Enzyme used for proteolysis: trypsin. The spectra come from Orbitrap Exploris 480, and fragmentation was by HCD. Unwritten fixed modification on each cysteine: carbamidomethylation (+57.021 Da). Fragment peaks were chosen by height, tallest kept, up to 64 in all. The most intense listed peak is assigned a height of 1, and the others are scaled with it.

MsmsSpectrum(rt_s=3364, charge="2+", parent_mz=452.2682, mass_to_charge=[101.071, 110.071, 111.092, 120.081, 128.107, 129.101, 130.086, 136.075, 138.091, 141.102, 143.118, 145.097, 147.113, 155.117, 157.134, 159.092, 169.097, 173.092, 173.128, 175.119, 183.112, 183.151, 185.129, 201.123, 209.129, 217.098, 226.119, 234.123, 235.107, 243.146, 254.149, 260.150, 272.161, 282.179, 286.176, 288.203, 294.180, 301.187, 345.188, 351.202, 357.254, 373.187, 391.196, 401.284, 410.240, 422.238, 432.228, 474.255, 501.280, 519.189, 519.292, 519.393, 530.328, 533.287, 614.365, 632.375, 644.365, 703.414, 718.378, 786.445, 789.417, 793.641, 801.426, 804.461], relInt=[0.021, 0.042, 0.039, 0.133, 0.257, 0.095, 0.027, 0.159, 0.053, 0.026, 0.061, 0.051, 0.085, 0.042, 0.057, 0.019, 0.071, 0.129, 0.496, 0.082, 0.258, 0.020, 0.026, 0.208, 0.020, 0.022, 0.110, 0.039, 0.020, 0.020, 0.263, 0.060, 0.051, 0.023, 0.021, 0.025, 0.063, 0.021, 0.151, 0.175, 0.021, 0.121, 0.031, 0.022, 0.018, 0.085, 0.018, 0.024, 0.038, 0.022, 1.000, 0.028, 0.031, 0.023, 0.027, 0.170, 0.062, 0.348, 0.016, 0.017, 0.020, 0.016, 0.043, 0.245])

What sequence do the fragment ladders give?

With m/z 452.2682 and charge 2+, the precursor has a neutral mass of 902.522 Da.

y series | from C-terminus | start H2O + H+ (19.018):
y1 147.113: +128.095 = K
y2 294.180: +147.067 = F
y3 351.202: +57.022 = G
y4 422.238: +71.036 = A
y5 519.292: +97.054 = P
y6 632.375: +113.083 = L/I
y7 703.414: +71.039 = A
y8 804.461: +101.047 = T
From the final y ion to the whole peptide (MH+): 99.07 = V

In the b series, reading runs from the N-terminus and begins at a proton (1.007):
b2 201.123: +200.116 = a gap that may be L/I + S, or T + V (this step gives no order)
b3 272.161: +71.038 = A

Match = VTALPAGFK, mass (calc.) = 902.523 Da. The ladders do not distinguish L from I.

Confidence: very strong
Peaks accounted for: 120.081 [imm F], 129.101 [y1-H2O], 130.086 [y1-NH3], 141.102 [int PA-CO], 145.097 [int TA-CO], 147.113 [y1], 157.134 [int AL-CO], 169.097 [int PA], 173.092 [int TA], 173.128 [a2], 183.112 [b2-H2O], 185.129 [int AL], 201.123 [b2], 226.119 [int PAG], 254.149 [b3-H2O], 260.150 [y5^2+], 272.161 [b3], 282.179 [int ALP], 286.176 [int TAL], 294.180 [y2], 351.202 [y3], 373.187 [int PAGF], 422.238 [y4], 519.292 [y5], 632.375 [y6], 703.414 [y7], 786.445 [y8-H2O], 804.461 [y8]